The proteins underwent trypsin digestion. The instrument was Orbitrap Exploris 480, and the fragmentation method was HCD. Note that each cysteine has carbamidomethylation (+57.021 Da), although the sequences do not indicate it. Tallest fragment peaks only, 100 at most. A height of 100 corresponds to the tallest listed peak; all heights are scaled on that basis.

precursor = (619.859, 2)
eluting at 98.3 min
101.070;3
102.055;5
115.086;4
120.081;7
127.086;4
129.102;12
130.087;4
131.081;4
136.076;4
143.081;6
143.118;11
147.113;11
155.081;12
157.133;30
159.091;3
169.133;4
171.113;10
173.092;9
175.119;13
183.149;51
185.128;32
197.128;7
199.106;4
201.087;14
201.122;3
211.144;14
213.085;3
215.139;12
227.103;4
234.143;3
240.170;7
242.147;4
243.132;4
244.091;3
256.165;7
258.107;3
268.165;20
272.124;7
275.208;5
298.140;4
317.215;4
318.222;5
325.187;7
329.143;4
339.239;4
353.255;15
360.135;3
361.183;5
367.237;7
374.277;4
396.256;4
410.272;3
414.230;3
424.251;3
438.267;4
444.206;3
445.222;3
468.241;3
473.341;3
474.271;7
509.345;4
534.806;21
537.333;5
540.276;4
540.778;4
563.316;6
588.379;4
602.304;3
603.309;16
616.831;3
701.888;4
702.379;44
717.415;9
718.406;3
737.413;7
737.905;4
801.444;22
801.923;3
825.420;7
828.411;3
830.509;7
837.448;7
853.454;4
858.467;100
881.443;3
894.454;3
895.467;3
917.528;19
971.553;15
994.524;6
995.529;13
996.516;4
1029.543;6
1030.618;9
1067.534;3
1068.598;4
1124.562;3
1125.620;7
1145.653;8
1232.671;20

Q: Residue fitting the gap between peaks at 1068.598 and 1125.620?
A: Observed difference: 57.022. Matching residue: glycine (G). Residue mass: 57.021.

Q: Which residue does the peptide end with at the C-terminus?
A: Arginine [R].

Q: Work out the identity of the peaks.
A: 175.119 is y(1); 361.183 is y(3); 474.271 is y(4); 603.309 is y(5); 702.379 is y(6); 801.444 is y(7); 858.467 is y(8); 971.553 is y(9); 1068.598 is y(10); 534.806 is y(10)^2; 1125.620 is y(11); 563.316 is y(11)^2; 171.113 is b(2); 268.165 is b(3); 438.267 is b(5); 537.333 is b(6); 143.118 is a(2); 240.170 is a(3); 509.345 is a(6); 325.187 is internal GPIG; 102.055 is Imm-E

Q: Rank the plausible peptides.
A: LGPIGVVELADR [0.99]
Probably co-isolated: LAAEAGLSDLSLEDVVKK (3+), giving 147.113 is y(1); 185.128 is b(2); 256.165 is b(3); 275.208 is y(2); 374.277 is y(3); 473.341 is y(4); 717.415 is y(6); 828.411 is b(9); 917.528 is y(8); 1030.618 is y(9); 1232.671 is y(11)